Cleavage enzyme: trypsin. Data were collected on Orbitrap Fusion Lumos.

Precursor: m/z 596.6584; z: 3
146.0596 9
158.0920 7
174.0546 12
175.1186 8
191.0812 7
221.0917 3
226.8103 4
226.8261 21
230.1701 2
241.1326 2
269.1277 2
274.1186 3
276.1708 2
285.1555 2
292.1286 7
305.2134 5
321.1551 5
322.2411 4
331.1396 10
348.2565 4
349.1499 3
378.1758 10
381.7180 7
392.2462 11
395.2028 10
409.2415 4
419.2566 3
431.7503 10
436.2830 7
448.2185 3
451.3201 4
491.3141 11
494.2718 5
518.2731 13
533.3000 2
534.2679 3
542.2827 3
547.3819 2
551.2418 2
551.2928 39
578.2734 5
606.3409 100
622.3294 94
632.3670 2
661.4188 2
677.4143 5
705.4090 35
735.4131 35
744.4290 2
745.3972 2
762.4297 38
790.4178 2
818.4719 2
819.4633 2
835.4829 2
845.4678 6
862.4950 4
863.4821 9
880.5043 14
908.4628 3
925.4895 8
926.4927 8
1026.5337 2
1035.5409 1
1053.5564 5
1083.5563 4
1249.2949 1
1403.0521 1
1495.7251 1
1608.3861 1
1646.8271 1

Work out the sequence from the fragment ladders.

The precursor at m/z 596.6584 with charge 3+ has a neutral mass of 1786.953 Da.

Here is the y series, read from the C-terminus and starting from water plus a proton (19.018):
y1 175.1186: +156.1008 = R
y3 395.2028: +220.0842 = a gap that could be G + Y
y4 494.2718: +99.0690 = V
y5 551.2928: +57.0210 = G
y6 622.3294: +71.0366 = A
y7 735.4131: +113.0837 = L/I
y8 925.4895: +190.0764 = W(+3.99)
y9 1026.5337: +101.0442 = T
y10 1083.5563: +57.0226 = G
From the last y ion up to MH+: 704.40 = unidentified residues

From a start of one proton (1.007), the b ions read from the N-terminal end:
b1 392.2462: +391.2389 = S with the terminal +304.21
b2 491.3141: +99.0679 = V
b3 606.3409: +115.0268 = D
b4 705.4090: +99.0681 = V
b5 762.4297: +57.0207 = G
b6 863.4821: +101.0524 = T
b7 1053.5564: +190.0743 = W(+3.99)

These steps get as far as [+304.2071]-SVDVGTW[+3.9949]LAGV[gap 220.0842]R, leaving the gaps open. Read L as L or I.

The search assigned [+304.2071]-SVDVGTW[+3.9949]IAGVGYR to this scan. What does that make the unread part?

GY accounts for the 220.0842 gap (calc. 220.085).
Calculated mass 1786.954 Da; observed 1786.953 Da.

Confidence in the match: 0.90
Peak annotations: 175.12 y1; 395.20 y3; 494.27 y4; 551.29 y5; 622.33 y6; 735.41 y7; 925.49 y8; 1026.53 y9; 1083.56 y10; 542.28 y10++; 392.25 b1; 491.31 b2; 606.34 b3; 705.41 b4; 762.43 b5; 863.48 b6; 1053.56 b7; 158.09 y1-NH3; 321.16 y2-NH3; 378.18 y3-NH3; 534.27 y5-NH3; 908.46 y8-NH3; 845.47 b6-H2O; 1035.54 b7-H2O; 677.41 a4; 835.48 a6; 221.09 GY internal; 274.12 TW[+3.9949]-H2O internal; 285.16 AGVG internal; 292.13 TW[+3.9949] internal; 331.14 GTW[+3.9949]-H2O internal; 349.15 GTW[+3.9949] internal; 448.22 VGTW[+3.9949] internal; 305.21 cleaved tag; 926.49 y8 13C